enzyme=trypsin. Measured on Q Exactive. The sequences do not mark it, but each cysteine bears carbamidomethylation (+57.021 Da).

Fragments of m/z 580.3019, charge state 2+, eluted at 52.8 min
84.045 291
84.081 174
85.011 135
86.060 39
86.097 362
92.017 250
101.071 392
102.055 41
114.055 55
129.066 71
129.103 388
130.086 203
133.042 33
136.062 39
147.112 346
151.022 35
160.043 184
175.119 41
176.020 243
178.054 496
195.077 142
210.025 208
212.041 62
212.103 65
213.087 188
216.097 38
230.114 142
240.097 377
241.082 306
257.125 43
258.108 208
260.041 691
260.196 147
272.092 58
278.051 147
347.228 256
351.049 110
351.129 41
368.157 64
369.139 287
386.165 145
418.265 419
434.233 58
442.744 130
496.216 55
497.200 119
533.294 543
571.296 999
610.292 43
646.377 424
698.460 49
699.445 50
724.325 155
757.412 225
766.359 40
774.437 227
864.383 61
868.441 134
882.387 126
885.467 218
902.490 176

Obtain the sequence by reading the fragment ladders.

A neutral mass of 1158.589 Da follows from the precursor at m/z 580.3019 with charge 2+.

The y ions, taken from the C-terminus, build up from water plus a proton (19.018):
y1 147.112: +128.094 = K
y2 260.196: +113.084 = L/I
y3 347.228: +87.032 = S
y4 418.265: +71.037 = A
y5 533.294: +115.029 = D
y6 646.377: +113.083 = L/I
y7 774.437: +128.060 = Q
y8 902.490: +128.053 = Q
Difference between MH+ and the last y ion: 257.11 = a gap (could be A + W, or E + Q, in either order)

b ladder from the N-terminus, baseline proton = 1.007:
b2 258.108: +257.101 = a gap (could be A + W, or C(+57.02) + P, or E + Q, in either order)
b3 386.165: +128.057 = Q

That gives [gap 257.101]QQLDASLK; these steps do not settle the rest. Any L could be I.

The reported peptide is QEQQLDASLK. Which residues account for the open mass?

257.101 Da is QE, whose residues add up to 257.101.
Whole peptide: calculated 1158.588 Da, measured 1158.589.

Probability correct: 99%
Peak identities: 571.296 -> prec-H2O++, 533.294 -> y(5), 646.377 -> y(6), 418.265 -> y(4), 101.071 -> a(1), 129.103 -> y(1)-H2O, 240.097 -> b(2)-H2O, 86.097 -> immonium L/I, 147.112 -> y(1), 241.082 -> b(2)-NH3, 84.045 -> immonium E-H2O, 369.139 -> b(3)-NH3, 347.228 -> y(3), 774.437 -> y(7), 757.412 -> y(7)-NH3, 885.467 -> y(8)-NH3, 258.108 -> b(2), 130.086 -> y(1)-NH3, 902.490 -> y(8), 84.081 -> immonium K-NH3, 724.325 -> b(6)-H2O, 260.196 -> y(2), 386.165 -> b(3), 230.114 -> a(2), 442.744 -> y(8)-H2O++, 882.387 -> b(8)-H2O, 497.200 -> b(4)-NH3, 368.157 -> b(3)-H2O, 496.216 -> b(4)-H2O, 257.125 -> internal-QQ, 102.055 -> immonium E